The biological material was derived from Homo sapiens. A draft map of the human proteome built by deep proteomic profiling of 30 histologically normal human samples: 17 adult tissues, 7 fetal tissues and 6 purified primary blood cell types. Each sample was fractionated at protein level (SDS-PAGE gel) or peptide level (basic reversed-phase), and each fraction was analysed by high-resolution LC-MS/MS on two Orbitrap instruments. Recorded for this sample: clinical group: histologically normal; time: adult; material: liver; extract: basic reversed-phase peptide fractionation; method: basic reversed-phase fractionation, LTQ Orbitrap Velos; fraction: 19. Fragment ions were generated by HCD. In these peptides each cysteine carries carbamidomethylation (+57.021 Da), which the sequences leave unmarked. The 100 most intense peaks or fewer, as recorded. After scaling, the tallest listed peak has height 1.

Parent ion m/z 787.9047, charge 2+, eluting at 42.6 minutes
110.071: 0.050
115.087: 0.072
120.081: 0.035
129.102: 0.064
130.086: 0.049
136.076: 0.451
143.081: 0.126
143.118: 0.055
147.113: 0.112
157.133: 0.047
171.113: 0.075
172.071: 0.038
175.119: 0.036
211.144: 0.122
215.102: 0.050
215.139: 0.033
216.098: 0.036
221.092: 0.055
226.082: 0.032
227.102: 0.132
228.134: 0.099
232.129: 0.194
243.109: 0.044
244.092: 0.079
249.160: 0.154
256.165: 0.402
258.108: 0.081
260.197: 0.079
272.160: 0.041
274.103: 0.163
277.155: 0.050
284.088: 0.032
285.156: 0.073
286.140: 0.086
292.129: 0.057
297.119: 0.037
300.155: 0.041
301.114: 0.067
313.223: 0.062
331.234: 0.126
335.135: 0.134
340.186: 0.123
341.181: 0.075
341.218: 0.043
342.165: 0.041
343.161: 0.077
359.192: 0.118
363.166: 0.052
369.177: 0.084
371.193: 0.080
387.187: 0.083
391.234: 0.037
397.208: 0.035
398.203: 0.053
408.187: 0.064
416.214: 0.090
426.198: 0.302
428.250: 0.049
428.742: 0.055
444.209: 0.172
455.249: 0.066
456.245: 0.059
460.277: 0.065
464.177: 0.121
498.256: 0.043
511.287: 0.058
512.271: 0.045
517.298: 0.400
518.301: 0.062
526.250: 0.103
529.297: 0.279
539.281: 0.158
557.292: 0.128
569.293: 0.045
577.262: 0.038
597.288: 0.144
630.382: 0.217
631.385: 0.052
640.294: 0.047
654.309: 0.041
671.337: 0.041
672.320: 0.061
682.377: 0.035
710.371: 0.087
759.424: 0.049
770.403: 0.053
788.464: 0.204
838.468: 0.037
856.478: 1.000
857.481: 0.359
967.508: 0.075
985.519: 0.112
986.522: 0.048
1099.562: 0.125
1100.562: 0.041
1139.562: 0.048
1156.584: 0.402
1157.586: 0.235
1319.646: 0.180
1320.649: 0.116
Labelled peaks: 147.11: y1 +K, 260.20: y2 +L, 331.23: y3 +A, 460.28: y4 +E, 517.30: y5 +G, 630.38: y6 +I, 759.42: y7 +E, 856.48: y8 +P, 428.74: y8^2+, 985.52: y9 +E, 1099.56: y10 +N, 1156.58: y11 +G, 1319.65: y12 +Y, 143.08: b2 +AA, 256.17: b3 +I, 129.10: y1-H2O, 130.09: y1-NH3, 313.22: y3-H2O, 838.47: y8-H2O, 967.51: y9-H2O, 1139.56: y11-NH3, 115.09: a2, 143.12: internal-IG-CO, 171.11: internal-IG, 172.07: internal-GN, 216.10: internal-NE-CO, 221.09: internal-YG, 226.08: internal-NE-H2O, 227.10: internal-EP, 244.09: internal-NE, 249.16: internal-IY-CO, 258.11: internal-GEA, 277.16: internal-IY, 300.16: internal-EIG, 301.11: internal-GNE, 335.14: internal-YGN, 340.19: internal-PEI, 371.19: internal-IGEA, 397.21: internal-PEIG, 464.18: internal-YGNE, 526.25: internal-PEIGE, 597.29: internal-PEIGEA, 136.08: imm(Y), 518.30: y5 iso1, 631.39: y6 iso1, 857.48: y8 iso1, 986.52: y9 iso1, 1100.56: y10 iso1, 1157.59: y11 iso1, 1320.65: y12 iso1
Candidate: AAIYGNEPEIGEALK - high
Formula: C70H111N17O24
Calculated mass: 1573.7988 Da
Mass error: -2.5 ppm
Explained intensity: 63%
Bonds covered: 13 of 14
Taxon: Homo sapiens